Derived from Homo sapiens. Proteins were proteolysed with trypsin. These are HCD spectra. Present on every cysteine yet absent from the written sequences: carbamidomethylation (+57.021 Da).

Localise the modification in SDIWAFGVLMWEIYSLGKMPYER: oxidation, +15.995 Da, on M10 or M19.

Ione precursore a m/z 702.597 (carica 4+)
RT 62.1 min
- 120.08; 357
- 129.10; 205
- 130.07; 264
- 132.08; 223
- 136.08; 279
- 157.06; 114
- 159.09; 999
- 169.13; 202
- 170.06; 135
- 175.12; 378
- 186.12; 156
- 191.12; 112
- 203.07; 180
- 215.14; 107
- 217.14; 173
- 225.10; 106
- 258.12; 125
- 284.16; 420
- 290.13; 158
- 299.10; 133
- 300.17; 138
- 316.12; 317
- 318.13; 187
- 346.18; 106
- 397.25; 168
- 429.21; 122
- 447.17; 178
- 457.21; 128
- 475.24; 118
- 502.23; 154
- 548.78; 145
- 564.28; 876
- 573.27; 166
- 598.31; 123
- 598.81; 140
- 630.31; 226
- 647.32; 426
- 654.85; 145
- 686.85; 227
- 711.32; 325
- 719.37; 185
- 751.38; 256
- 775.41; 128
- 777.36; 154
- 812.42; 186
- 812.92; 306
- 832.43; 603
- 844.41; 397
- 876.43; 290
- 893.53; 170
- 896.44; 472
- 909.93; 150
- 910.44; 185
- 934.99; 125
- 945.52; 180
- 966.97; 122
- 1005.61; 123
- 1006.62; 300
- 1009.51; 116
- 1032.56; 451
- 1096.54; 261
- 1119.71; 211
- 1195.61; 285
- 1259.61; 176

Fits M19, not M10: y5 at 711.32, y13(2+) at 844.41 and y7 at 896.44. The residue carrying it is M19: SDIWAFGVLMWEIYSLGKM(ox)PYER.

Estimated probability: 0.99
Ion assignments:
m/z 175.12: y1
m/z 564.28: y4
m/z 711.32: y5
m/z 896.44: y7
m/z 1009.51: y8
m/z 1096.54: y9
m/z 548.78: y9(2+)
m/z 1259.61: y10
m/z 630.31: y10(2+)
m/z 686.85: y11(2+)
m/z 751.38: y12(2+)
m/z 844.41: y13(2+)
m/z 909.93: y14(2+)
m/z 203.07: b2
m/z 502.23: b4
m/z 573.27: b5
m/z 777.36: b7
m/z 876.43: b8
m/z 647.32: y5-CH4SO
m/z 775.41: y6-CH4SO
m/z 832.43: y7-CH4SO
m/z 945.52: y8-CH4SO
m/z 1032.56: y9-CH4SO
m/z 1195.61: y10-CH4SO
m/z 598.31: y10-CH4SO(2+)
m/z 654.85: y11-CH4SO(2+)
m/z 719.37: y12-CH4SO(2+)
m/z 812.42: y13-CH4SO(2+)
m/z 186.12: internal GK
m/z 258.12: internal WA
m/z 290.13: internal MW-CO
m/z 300.17: internal IW
m/z 318.13: internal MW
m/z 429.21: internal WEI
m/z 447.17: internal MWE
m/z 120.08: imm. F
m/z 136.08: imm. Y
m/z 159.09: imm. W
m/z 598.81: y10-CH4SO(2+) 13C
m/z 812.92: y13-CH4SO(2+) 13C
m/z 910.44: y14(2+) 13C